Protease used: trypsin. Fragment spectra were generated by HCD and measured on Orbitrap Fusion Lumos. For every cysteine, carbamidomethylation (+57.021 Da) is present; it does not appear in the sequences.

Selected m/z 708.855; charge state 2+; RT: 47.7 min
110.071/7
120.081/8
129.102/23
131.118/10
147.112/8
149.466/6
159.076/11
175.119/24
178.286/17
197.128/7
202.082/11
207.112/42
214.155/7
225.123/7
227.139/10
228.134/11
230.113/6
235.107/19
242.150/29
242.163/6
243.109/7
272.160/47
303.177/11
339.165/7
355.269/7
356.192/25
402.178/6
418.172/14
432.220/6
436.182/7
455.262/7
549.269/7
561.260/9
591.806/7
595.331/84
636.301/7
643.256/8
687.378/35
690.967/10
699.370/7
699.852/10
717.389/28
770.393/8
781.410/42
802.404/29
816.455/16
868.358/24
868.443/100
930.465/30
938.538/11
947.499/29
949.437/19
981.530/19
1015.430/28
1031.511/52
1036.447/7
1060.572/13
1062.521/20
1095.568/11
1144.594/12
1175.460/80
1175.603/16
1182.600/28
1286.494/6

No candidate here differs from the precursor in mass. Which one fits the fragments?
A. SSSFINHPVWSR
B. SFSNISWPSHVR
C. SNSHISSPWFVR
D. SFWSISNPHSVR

The peptide is SFSNISWPSHVR (B). b and y ions matched in the spectrum: 3 for A, 12 for B, 2 for C and 5 for D.

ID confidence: high
Assignments: [(175.119, "y1"), (595.331, "y5"), (781.410, "y6"), (868.443, "y7"), (981.530, "y8"), (1095.568, "y9"), (1182.600, "y10"), (591.806, "y10^2"), (235.107, "b2"), (436.182, "b4"), (549.269, "b5"), (636.301, "b6"), (418.172, "b4-H2O"), (207.112, "a2"), (699.852, "p-H2O^2"), (110.071, "imm(H)"), (120.081, "imm(F)")]